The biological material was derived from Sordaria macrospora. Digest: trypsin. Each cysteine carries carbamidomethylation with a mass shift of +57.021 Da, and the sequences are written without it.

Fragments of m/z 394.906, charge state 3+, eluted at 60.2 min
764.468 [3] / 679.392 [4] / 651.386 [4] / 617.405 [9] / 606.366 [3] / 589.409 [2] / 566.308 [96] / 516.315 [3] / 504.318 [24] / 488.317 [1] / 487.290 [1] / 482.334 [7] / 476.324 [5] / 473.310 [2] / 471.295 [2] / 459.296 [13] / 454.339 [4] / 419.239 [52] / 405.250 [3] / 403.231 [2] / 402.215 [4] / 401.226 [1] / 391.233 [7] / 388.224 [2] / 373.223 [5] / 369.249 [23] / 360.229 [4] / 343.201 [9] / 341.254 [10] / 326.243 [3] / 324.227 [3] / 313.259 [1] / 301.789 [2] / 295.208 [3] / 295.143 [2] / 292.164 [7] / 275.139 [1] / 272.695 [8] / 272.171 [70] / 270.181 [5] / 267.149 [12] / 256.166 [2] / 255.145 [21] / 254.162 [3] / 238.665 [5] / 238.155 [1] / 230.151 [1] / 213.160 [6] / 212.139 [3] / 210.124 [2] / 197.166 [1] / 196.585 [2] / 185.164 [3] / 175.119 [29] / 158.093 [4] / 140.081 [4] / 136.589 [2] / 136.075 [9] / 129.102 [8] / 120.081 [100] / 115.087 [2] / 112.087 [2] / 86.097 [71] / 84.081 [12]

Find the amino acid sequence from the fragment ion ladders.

Precursor m/z 394.906, charge 3+, neutral mass 1181.696 Da.

Beginning at water plus a proton (19.018), read the y ions from the C-terminus:
y1 175.119: +156.101 = R
y2 272.171: +97.052 = P
y3 419.239: +147.068 = F
y4 566.308: +147.069 = F
y5 679.392: +113.084 = L/I
From the final y ion to the full peptide (MH+): 503.31 = a gap, left open

b ladder (N-terminus first), start = proton (1.007):
b2 292.164: +291.157 = a mass that would fit K + Y
b3 391.233: +99.069 = V
b4 504.318: +113.085 = L/I
b5 617.405: +113.087 = L/I
b6 764.468: +147.063 = F
From: last b ion; to: whole peptide (MH+ - H2O); difference: 400.22 = a gap, left open

Together the steps give <gap 291.157>VLLFFPR, with each open stretch written as its mass. L is written for L/I.

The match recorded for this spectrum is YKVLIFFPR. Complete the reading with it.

291.157 Da is YK, whose residues add up to 291.158.
Peptide mass: 1181.696 Da (calculated).

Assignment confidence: 0.99
Fragment ions:
mz,ion
175.12,y1
272.17,y2
136.59,y2 2+
419.24,y3
210.12,y3 2+
566.31,y4
679.39,y5
292.16,b2
391.23,b3
504.32,b4
617.41,b5
764.47,b6
158.09,y1-NH3
254.16,y2-H2O
255.15,y2-NH3
402.22,y3-NH3
275.14,b2-NH3
373.22,b3-H2O
487.29,b4-NH3
476.32,a4
589.41,a5
185.16,int VL-CO
213.16,int VL
267.15,int FF-CO
295.14,int FF
326.24,int VLI
341.25,int KVL
454.34,int KVLI
473.31,int VLIF
84.08,K-NH3 immonium
86.10,L/I immonium
112.09,R-NH3 immonium
120.08,F immonium
136.08,Y immonium